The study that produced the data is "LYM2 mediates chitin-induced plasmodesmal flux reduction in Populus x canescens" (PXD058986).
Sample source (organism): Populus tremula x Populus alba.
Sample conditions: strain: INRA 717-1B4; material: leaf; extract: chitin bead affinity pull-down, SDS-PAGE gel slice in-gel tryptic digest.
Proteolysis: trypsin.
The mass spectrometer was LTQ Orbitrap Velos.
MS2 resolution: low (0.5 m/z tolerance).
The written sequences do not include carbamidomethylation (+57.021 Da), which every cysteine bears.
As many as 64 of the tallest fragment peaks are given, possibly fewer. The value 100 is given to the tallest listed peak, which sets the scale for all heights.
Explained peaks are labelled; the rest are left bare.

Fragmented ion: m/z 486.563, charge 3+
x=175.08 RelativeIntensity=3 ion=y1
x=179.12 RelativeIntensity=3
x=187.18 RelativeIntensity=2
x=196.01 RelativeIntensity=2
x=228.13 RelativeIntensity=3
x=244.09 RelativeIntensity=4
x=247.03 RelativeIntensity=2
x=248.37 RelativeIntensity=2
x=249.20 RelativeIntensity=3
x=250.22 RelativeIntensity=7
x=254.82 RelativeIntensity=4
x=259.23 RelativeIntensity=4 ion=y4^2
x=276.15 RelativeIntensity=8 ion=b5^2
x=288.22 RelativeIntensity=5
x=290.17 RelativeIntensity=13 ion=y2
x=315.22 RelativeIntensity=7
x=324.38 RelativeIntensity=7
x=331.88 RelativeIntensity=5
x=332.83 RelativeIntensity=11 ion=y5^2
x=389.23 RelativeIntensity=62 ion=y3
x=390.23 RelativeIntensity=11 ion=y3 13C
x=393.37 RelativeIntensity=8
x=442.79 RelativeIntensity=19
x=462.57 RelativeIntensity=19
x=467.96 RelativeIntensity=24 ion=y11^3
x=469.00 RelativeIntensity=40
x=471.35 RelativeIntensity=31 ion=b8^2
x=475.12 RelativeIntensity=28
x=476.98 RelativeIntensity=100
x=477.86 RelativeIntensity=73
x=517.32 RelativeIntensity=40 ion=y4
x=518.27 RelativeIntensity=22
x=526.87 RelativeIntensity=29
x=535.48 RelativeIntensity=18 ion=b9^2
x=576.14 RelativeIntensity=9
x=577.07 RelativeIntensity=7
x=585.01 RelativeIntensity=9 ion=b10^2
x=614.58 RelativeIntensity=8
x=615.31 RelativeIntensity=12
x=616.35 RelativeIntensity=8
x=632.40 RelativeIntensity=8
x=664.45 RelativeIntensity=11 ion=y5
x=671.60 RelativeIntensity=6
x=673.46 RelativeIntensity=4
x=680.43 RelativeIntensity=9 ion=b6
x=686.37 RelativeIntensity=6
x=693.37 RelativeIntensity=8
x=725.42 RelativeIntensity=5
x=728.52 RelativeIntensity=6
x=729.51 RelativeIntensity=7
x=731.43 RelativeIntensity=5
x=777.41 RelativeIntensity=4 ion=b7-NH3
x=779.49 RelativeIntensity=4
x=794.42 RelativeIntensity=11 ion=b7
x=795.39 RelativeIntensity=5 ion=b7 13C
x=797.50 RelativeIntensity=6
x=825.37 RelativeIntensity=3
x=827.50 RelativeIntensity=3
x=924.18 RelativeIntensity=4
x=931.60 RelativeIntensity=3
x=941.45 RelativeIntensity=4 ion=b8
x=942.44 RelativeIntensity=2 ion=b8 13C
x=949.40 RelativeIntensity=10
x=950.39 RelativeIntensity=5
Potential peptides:
1. GDLHQENFQVDR (prob. 99%)
PTMs: none | Theoretical neutral mass: 1456.6695 Da | Share of listed intensity explained: 35% | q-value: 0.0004 | Neutral mass: 1456.667 Da